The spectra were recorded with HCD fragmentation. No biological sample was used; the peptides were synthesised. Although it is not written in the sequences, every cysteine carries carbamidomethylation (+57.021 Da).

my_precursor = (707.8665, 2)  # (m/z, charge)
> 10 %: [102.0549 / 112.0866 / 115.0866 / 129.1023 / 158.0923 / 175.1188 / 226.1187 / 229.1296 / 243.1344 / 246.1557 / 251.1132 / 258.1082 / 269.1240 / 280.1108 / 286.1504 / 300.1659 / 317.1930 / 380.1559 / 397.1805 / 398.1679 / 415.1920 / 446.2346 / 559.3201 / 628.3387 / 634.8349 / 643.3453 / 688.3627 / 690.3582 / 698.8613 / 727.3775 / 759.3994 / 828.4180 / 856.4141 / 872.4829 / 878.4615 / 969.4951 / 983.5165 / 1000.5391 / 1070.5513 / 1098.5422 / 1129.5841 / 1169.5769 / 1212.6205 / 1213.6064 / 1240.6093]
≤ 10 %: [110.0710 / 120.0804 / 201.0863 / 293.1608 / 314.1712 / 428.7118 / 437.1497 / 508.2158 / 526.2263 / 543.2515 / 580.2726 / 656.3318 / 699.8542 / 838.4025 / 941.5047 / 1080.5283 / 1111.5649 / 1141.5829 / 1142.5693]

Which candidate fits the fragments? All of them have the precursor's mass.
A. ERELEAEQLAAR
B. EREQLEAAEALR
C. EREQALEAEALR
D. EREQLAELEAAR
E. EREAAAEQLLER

(D)

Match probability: 99%
Annotation: {"102.0549": "a1", "112.0866": "imm(R-NH3)", "158.0923": "y1-NH3", "175.1188": "y1", "201.0863": "internal-AE", "229.1296": "y2-NH3", "243.1344": "internal-EL", "246.1557": "y2", "258.1082": "internal-EQ", "269.1240": "b2-NH3", "286.1504": "b2", "300.1659": "y3-NH3", "314.1712": "internal-LAE", "317.1930": "y3", "397.1805": "b3-H2O", "398.1679": "b3-NH3", "415.1920": "b3", "428.7118": "b7++", "446.2346": "y4", "526.2263": "b4-NH3", "543.2515": "b4", "559.3201": "y5", "628.3387": "a5", "634.8349": "y11-NH3++", "643.3453": "y11++", "656.3318": "b5", "688.3627": "y6", "698.8613": "p-H2O++", "727.3775": "b6", "759.3994": "y7", "828.4180": "a7", "838.4025": "b7-H2O", "856.4141": "b7", "872.4829": "y8", "941.5047": "a8", "969.4951": "b8", "983.5165": "y9-NH3", "1000.5391": "y9", "1070.5513": "a9", "1080.5283": "b9-H2O", "1098.5422": "b9", "1111.5649": "y10-H2O", "1129.5841": "y10", "1141.5829": "a10", "1169.5769": "b10", "1212.6205": "a11", "1240.6093": "b11"}